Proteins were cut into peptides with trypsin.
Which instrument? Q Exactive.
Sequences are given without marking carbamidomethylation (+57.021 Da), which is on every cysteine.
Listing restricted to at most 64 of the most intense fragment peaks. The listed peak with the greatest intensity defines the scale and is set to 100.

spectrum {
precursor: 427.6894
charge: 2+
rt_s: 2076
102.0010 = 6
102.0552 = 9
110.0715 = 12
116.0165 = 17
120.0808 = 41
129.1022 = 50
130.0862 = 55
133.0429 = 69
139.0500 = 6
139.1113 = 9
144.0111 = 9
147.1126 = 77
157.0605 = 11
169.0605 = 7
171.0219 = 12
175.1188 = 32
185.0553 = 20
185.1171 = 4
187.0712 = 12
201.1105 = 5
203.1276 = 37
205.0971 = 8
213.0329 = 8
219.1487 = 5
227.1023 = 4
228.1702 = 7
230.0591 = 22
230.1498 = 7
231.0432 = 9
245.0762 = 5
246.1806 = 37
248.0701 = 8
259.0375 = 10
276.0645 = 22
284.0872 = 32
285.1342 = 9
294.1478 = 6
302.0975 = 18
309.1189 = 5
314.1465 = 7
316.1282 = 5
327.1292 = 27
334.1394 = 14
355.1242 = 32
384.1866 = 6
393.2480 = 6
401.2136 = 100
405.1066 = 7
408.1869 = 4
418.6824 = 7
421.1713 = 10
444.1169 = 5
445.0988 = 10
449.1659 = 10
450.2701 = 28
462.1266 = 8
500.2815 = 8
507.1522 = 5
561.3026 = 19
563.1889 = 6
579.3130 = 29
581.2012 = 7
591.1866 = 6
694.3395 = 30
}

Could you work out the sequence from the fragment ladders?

With a charge of 2+, the precursor at m/z 427.6894 amounts to 853.364 Da as a neutral molecule.

y ladder from the C-terminus, baseline water + proton = 19.018:
y1 147.1126: +128.0948 = K
y2 246.1806: +99.0680 = V
y3 393.2480: +147.0674 = F
y4 450.2701: +57.0221 = G
y5 579.3130: +129.0429 = E
y6 694.3395: +115.0265 = D
From the final y ion to the whole peptide (MH+): 160.03 = C(+57.02)

The b ions, taken from the N-terminus, build up from a proton (1.007):
b2 276.0645: +275.0572 = maybe C(+57.02) + D; order not shown
b3 405.1066: +129.0421 = E
b4 462.1266: +57.0200 = G
Delta mass, final b ion to full peptide (MH+ minus water): 374.23 = a gap, left open

Answer: the peptide is CDEGFVK, with calculated mass 853.364 Da.

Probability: 0.99
Assignments:
- imm E, 102.0552
- imm F, 120.0808
- y1-H2O, 129.1022
- y1-NH3, 130.0862
- a1, 133.0429
- y1, 147.1126
- int. EG-H2O, 169.0605
- int. EG, 187.0712
- int. GF, 205.0971
- y2-H2O, 228.1702
- int. DE, 245.0762
- y2, 246.1806
- a2, 248.0701
- b2, 276.0645
- int. DEG-H2O, 284.0872
- int. DEG, 302.0975
- int. EGF-H2O, 316.1282
- int. EGF, 334.1394
- y3, 393.2480
- b3, 405.1066
- prec-H2O 2+, 418.6824
- b4-H2O, 444.1169
- int. DEGF, 449.1659
- y4, 450.2701
- b4, 462.1266
- y5-H2O, 561.3026
- y5, 579.3130
- b5-H2O, 591.1866
- y6, 694.3395